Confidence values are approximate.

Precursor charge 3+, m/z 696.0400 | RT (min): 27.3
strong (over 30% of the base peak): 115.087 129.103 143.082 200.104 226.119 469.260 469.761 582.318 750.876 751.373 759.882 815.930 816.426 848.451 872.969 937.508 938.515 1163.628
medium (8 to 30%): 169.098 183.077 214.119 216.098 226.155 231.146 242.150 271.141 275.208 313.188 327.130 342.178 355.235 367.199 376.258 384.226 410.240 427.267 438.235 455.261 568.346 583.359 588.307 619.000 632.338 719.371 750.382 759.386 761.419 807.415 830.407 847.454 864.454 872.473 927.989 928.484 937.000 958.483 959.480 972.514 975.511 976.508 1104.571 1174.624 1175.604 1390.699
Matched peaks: 275.208 y2 +KK, 376.258 y3 +T, 761.419 y7, 848.451 y8 +S, 976.508 y9 +Q, 1104.571 y10 +Q, 1175.604 y11 +A, 588.307 y11^2+, 1390.699 y13 +SQ, 759.882 y14^2+ +Q, 816.426 y15^2+ +L, 872.969 y16^2+ +L, 937.000 y17^2+ +Q, 972.514 y18^2+ +A, 143.082 b2 +AA, 214.119 b3 +A, 342.178 b4 +Q, 455.261 b5 +L, 568.346 b6 +L, 129.103 y1-H2O, 959.480 y9-NH3, 750.876 y14-H2O^2+, 751.373 y14-NH3^2+, 807.415 y15-H2O^2+, 864.454 y16-NH3^2+, 927.989 y17-H2O^2+, 928.484 y17-NH3^2+, 438.235 b5-NH3, 115.087 a2, 427.267 a5, 200.104 int(AQ), 216.098 int(QS), 242.150 int(QL), 271.141 int(AAQ), 313.188 int(AQL), 355.235 int(QLL), 384.226 int(AAQL)
Call: AAAQLLQSQAQQSGAQQ(deam)TKK
Estimated probability: 0.50
Other possibilities: AAAQLLQSQAQQSGAQ(deam)QTKK - 0.45
Localization is not certain.
Organism: Homo sapiens
Neutral mass: 2085.098 Da

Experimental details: Taxon: Homo sapiens. Digestion of the proteins employed trypsin. MS/MS fragmentation: HCD.